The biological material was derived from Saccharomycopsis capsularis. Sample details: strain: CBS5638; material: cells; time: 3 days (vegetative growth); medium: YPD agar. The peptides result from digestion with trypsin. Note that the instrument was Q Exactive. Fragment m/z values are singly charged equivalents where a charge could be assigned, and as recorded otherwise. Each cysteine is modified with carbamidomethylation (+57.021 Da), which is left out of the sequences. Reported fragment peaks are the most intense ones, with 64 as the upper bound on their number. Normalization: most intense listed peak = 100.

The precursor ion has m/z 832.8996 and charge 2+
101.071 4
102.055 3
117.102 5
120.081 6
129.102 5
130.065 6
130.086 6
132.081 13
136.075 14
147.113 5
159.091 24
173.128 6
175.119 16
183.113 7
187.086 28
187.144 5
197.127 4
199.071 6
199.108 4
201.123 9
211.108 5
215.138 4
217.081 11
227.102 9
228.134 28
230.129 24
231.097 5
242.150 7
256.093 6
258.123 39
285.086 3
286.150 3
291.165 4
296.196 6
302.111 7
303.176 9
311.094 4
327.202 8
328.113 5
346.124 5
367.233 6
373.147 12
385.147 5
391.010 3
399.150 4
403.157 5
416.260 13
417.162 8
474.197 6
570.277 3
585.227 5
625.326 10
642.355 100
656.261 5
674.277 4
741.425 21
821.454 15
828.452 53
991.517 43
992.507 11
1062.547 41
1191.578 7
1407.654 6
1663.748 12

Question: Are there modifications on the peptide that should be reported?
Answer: No modifications to list.

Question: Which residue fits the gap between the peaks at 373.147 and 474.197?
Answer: Measured gap 101.050 versus residue mass 101.048: a match to threonine (T).

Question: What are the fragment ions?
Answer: 175.119 = y1 +R; 303.176 = y2 +Q; 416.260 = y3 +I; 642.355 = y5 +PE; 741.425 = y6 +V; 828.452 = y7 +S; 991.517 = y8 +Y; 1062.547 = y9 +A; 1407.654 = y12 +DTE; 258.123 = b2 +AW; 373.147 = b3 +D; 474.197 = b4 +T; 674.277 = b6 +EA; 286.150 = y2-NH3; 625.326 = y5-NH3; 585.227 = b5-H2O; 656.261 = b6-H2O; 230.129 = a2; 197.127 = int(VP); 199.071 = int(DT-H2O); 199.108 = int(PE-CO); 217.081 = int(DT); 227.102 = int(PE); 231.097 = int(TE); 242.150 = int(IQ); 302.111 = int(WD); 328.113 = int(DTE-H2O); 346.124 = int(DTE); 385.147 = int(WDT-H2O); 403.157 = int(WDT); 417.162 = int(DTEA); 101.071 = immonium Q; 102.055 = immonium E; 136.075 = immonium Y; 159.091 = immonium W

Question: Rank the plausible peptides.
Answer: AWDTEAYSVPEIQR
Reliability: 0.99

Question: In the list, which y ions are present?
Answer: y1, y2, y3, y5, y6, y7, y8, y9 and y12.

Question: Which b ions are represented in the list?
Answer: b2, b3, b4 and b6.